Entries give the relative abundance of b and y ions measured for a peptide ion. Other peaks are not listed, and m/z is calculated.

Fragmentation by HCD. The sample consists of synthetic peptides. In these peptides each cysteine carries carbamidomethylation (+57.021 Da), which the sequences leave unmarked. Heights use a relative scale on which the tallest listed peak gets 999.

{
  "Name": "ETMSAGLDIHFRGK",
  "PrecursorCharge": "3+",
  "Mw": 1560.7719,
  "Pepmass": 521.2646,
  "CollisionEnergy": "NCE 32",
  "mzs": [147.113, 204.134, 231.098, 322.685, 360.235, 379.227, 436.741, 493.283, 507.304, 521.793, 557.312, 600.828, 644.363, 666.348, 716.872, 757.447, 872.474, 985.558, 1042.579, 1113.616, 1200.648],
  "intensities": [50, 30, 80, 110, 70, 190, 140, 120, 270, 809, 559, 999, 430, 310, 30, 210, 250, 40, 80, 30, 30],
  "ann": ["y1", "y2", "b2", "y5++", "y3", "y6++", "y7++", "y8++", "y4", "y9++", "y10++", "y11++", "y5", "y12++", "y13++", "y6", "y7", "y8", "y9", "y10", "y11"]
}

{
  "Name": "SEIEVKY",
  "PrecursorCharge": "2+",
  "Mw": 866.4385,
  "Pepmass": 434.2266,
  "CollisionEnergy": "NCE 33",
  "mzs": [182.081, 217.082, 310.176, 326.189, 330.166, 409.245, 459.209, 538.287, 651.371, 780.414],
  "intensities": [250, 949, 999, 20, 90, 430, 70, 330, 400, 40],
  "ann": ["y1", "b2", "y2", "y5++", "b3", "y3", "b4", "y4", "y5", "y6"]
}

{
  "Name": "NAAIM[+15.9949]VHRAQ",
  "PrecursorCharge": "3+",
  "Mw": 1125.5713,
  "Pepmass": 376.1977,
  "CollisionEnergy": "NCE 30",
  "mzs": [147.076, 186.087, 218.114, 256.140, 257.124, 305.675, 374.215, 379.192, 435.734, 471.253, 506.771, 511.274, 610.342, 757.377, 870.461],
  "intensities": [110, 130, 60, 190, 20, 170, 350, 999, 609, 250, 70, 739, 589, 210, 10],
  "ann": ["y1", "b2", "y2", "y4++", "b3", "y5++", "y3", "y6++", "y7++", "y8++", "y9++", "y4", "y5", "y6", "y7"]
}

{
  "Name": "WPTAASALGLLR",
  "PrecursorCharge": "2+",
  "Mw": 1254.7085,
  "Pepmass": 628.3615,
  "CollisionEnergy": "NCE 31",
  "mzs": [175.119, 284.139, 288.203, 385.187, 401.287, 456.224, 458.309, 486.795, 527.261, 535.322, 571.393, 614.293, 642.430, 729.462, 800.499, 855.436, 871.536, 972.584, 1069.636],
  "intensities": [120, 160, 30, 160, 30, 30, 280, 10, 40, 719, 250, 10, 280, 679, 729, 10, 899, 999, 809],
  "ann": ["y1", "b2", "y2", "b3", "y3", "b4", "y4", "y10++", "b5", "y11++", "y5", "b6", "y6", "y7", "y8", "b9", "y9", "y10", "y11"]
}

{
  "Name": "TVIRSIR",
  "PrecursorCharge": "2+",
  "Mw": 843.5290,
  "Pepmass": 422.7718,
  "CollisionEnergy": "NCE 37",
  "mzs": [175.119, 201.123, 266.172, 288.203, 322.714, 372.248, 375.235, 470.309, 531.336, 557.341, 644.420, 670.425],
  "intensities": [999, 579, 60, 80, 140, 100, 420, 220, 40, 240, 100, 100],
  "ann": ["y1", "b2", "y4++", "y2", "y5++", "y6++", "y3", "b4", "y4", "b5", "y5", "b6"]
}

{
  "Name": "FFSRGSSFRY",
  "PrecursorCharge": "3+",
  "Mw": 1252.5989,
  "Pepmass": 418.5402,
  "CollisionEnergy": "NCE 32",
  "mzs": [182.081, 338.182, 436.722, 480.238, 485.251, 536.770, 553.773, 572.283, 595.299, 659.315, 716.336, 769.363],
  "intensities": [100, 20, 20, 619, 30, 10, 999, 40, 10, 30, 130, 40],
  "ann": ["y1", "y2", "y7++", "y8++", "y3", "b9++", "y9++", "y4", "b5", "y5", "y6", "b7"]
}

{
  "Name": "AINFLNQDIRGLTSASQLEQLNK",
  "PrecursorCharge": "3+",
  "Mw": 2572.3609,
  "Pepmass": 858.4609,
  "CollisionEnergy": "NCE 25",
  "mzs": [147.113, 185.128, 261.156, 299.171, 374.240, 446.240, 502.298, 559.324, 593.322, 621.833, 631.341, 678.375, 728.899, 744.425, 772.923, 829.465, 872.484, 886.979, 915.479, 916.452, 951.008, 959.516, 972.021, 1008.029, 1029.536, 1030.553, 1036.542, 1064.572, 1100.572, 1117.585, 1138.106, 1157.114, 1195.127, 1214.135, 1218.632, 1388.738, 1456.791],
  "intensities": [114, 216, 159, 295, 91, 397, 114, 159, 91, 216, 170, 79, 170, 227, 159, 216, 136, 170, 57, 57, 216, 363, 79, 999, 159, 159, 91, 885, 68, 272, 545, 68, 919, 68, 329, 102, 57],
  "ann": ["y1", "b2", "y2", "b3", "y3", "b4", "y4", "b5", "b10++", "b11++", "y5", "b12++", "b13++", "y6", "y14++", "y15++", "y7", "y16++", "b17++", "b8", "y17++", "y8", "b18++", "y18++", "b9", "y9", "b19++", "y19++", "b20++", "y10", "y20++", "b21++", "y21++", "b22++", "y11", "y13", "b13"]
}

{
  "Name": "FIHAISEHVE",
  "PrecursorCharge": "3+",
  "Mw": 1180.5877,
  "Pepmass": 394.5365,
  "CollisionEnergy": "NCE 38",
  "mzs": [148.060, 199.613, 247.129, 261.160, 384.188, 398.219, 461.225, 469.256, 513.230, 582.340, 600.262, 669.372, 713.346, 784.384, 798.414],
  "intensities": [260, 50, 160, 10, 380, 999, 90, 250, 50, 40, 150, 20, 40, 90, 10],
  "ann": ["y1", "b3++", "y2", "b2", "y3", "b3", "y8++", "b4", "y4", "b5", "y5", "b6", "y6", "y7", "b7"]
}

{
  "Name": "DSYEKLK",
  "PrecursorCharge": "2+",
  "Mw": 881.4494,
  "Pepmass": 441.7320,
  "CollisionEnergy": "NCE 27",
  "mzs": [147.113, 203.066, 260.197, 340.703, 366.130, 384.219, 388.292, 495.172, 517.334, 623.267, 680.398, 736.351, 767.430],
  "intensities": [300, 390, 190, 390, 40, 769, 210, 80, 619, 40, 999, 140, 80],
  "ann": ["y1", "b2", "y2", "y5++", "b3", "y6++", "y3", "b4", "y4", "b5", "y5", "b6", "y6"]
}

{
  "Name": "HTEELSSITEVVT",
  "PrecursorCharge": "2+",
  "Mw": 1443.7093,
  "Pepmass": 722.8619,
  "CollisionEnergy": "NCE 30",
  "mzs": [110.071, 120.066, 219.134, 239.114, 318.202, 392.677, 449.219, 497.199, 499.743, 564.264, 610.283, 613.799, 697.315, 784.347, 897.431, 998.479, 1127.521, 1226.590],
  "intensities": [60, 100, 420, 60, 40, 40, 200, 60, 559, 100, 260, 60, 240, 400, 440, 200, 999, 519],
  "ann": ["imm(H)", "y1", "y2", "b2", "y3", "b7++", "b8++", "b4", "b9++", "b10++", "b5", "b11++", "b6", "b7", "b8", "b9", "b10", "b11"]
}